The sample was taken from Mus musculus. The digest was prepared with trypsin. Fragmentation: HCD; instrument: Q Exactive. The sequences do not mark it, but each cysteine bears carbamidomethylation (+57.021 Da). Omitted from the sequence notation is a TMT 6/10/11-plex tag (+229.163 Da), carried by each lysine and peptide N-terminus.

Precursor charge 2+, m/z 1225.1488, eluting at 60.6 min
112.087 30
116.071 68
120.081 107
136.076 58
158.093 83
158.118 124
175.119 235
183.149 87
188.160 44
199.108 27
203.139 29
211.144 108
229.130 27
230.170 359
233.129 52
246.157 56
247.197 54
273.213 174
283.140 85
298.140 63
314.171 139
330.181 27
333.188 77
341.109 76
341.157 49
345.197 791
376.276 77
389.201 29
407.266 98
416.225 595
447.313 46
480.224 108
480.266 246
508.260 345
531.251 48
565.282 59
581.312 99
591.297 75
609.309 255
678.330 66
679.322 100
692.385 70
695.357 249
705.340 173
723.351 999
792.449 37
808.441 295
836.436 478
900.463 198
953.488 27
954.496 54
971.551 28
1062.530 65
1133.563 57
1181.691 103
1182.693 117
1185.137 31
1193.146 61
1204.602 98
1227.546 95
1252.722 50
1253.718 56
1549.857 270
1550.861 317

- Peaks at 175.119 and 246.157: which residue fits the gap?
  The match is alanine (A): gap 71.038, residue mass 71.037.

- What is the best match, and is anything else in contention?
  DYTNLPEAAPLLTILDM(ox)SAR (confident, 99%)

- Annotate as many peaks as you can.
  175.12  y1
246.16  y2
333.19  y3
480.22  y4
345.20  b1
508.26  b2
609.31  b3
723.35  b4
836.44  b5
1062.53  b7
1133.56  b8
1204.60  b9
158.09  y1-17
229.13  y2-17
416.23  y4-64
531.25  y5-64
971.55  y9-64
1181.69  y11-64
1252.72  y12-64
1549.86  y15-64
591.30  b3-18
705.34  b4-18
480.27  a2
581.31  a3
695.36  a4
808.44  a5
1193.15  p-64^2
183.15  int LP-28
211.14  int LP
298.14  int PEA
112.09  immonium R-17
136.08  immonium Y
230.17  whole tag
1182.69  y11-64+i
1253.72  y12-64+i
1550.86  y15-64+i